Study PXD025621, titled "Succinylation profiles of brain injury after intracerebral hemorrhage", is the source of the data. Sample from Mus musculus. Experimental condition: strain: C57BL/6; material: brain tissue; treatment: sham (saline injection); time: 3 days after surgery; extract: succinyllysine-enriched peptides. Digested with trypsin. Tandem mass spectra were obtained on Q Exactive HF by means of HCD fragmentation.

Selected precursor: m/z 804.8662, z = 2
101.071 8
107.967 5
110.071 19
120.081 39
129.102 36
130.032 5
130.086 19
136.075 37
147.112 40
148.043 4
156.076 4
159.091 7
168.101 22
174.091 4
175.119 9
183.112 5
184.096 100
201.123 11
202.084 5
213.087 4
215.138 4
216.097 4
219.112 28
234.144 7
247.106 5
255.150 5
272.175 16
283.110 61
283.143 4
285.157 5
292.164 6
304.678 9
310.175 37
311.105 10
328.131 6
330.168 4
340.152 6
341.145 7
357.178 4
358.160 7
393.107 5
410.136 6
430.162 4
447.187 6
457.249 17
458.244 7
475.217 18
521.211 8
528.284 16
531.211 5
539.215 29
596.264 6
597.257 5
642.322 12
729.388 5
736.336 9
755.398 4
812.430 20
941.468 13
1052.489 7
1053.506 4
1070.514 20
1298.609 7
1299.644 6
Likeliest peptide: M[Oxidation]YK[Succinyl]EEGLNAFYK
Estimated confidence: 99%
Modifications: oxidation on M1 and succinylation on K3
Formula: C73H105N15O24S
Theoretical neutral mass: 1607.7178 Da
Precursor error: +0.1 ppm
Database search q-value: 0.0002
Source protein: Solute carrier family 25 member 3 (Slc25a3, Q8VEM8)
Residues: 202-213
Protein's organism: Mus musculus
Neutral mass: 1607.718 Da
Residues whose order the peaks leave open: M1-Y2
Matched peaks:
- y(1), 147.112
- y(2), 310.175
- y(3), 457.249
- y(4), 528.284
- y(5), 642.322
- y(6), 755.398
- y(7), 812.430
- y(8), 941.468
- y(9), 1070.514
- y(10), 1298.609
- b(2), 311.105
- b(3), 539.215
- y(1)-18, 129.102
- y(1)-17, 130.086
- y(2)-18, 292.164
- y(9)-18, 1052.489
- b(2)-64, 247.106
- b(3)-64, 475.217
- b(3)-18, 521.211
- a(2), 283.110
- internal AF, 219.112
- internal GLN, 285.157
- internal K[Succinyl]E-28, 330.168
- internal K[Succinyl]E, 358.160
- immonium F, 120.081
- immonium Y, 136.075